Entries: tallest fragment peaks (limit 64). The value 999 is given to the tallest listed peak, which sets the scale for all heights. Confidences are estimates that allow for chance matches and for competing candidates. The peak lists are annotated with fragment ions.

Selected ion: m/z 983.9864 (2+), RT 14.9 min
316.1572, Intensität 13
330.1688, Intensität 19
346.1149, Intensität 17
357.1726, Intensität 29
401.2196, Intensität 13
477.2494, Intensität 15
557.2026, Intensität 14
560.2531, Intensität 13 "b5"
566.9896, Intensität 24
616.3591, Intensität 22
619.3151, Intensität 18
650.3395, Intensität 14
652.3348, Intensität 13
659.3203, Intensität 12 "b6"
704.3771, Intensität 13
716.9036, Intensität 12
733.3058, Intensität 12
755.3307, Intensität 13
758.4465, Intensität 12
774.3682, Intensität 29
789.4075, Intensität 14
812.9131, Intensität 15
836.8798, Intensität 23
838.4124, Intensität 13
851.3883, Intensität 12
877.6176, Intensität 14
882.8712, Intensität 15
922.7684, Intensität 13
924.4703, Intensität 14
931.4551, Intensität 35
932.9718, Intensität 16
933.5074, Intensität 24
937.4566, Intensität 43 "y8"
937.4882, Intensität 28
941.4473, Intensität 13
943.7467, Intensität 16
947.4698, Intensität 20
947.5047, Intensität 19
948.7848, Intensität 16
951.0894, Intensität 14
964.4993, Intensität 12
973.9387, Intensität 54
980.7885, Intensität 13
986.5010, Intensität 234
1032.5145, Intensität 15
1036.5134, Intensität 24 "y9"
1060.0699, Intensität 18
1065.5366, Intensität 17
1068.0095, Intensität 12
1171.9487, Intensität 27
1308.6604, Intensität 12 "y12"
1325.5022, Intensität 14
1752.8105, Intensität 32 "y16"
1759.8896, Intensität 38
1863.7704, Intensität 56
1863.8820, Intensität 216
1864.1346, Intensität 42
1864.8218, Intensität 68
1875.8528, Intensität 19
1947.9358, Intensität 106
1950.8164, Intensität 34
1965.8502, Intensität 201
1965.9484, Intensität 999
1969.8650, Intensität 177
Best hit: ITC[Carbamidomethyl]GQVNSAVGPC[Carbamidomethyl]LTYAR
Conf.: 60%
Next best: YC[Carbamidomethyl]HFVQRLERTSSQR, 5%; something unlisted, 35%
The evidence is split between these peptides.
Precursor neutral mass: 1965.958 Da

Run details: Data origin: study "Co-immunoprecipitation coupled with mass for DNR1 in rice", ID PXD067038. Source organism: Oryza sativa. Anti-Flag co-immunoprecipitation from ZH11/pAct::DNR1-Flag rice extract, 3xFlag peptide elution, SDS-PAGE, in-gel trypsin digestion; nanoLC (UltiMate 3000) Q-Exactive HF-X DDA, Mascot search. Conditions of this sample: strain: Zhonghua 11; genotype: pAct::DNR1-Flag transgenic; treatment: anti-Flag co-immunoprecipitation of DNR1-Flag; extract: anti-Flag immunoprecipitate, gel band. Digestion protease: trypsin. Tandem mass spectra were obtained by CID.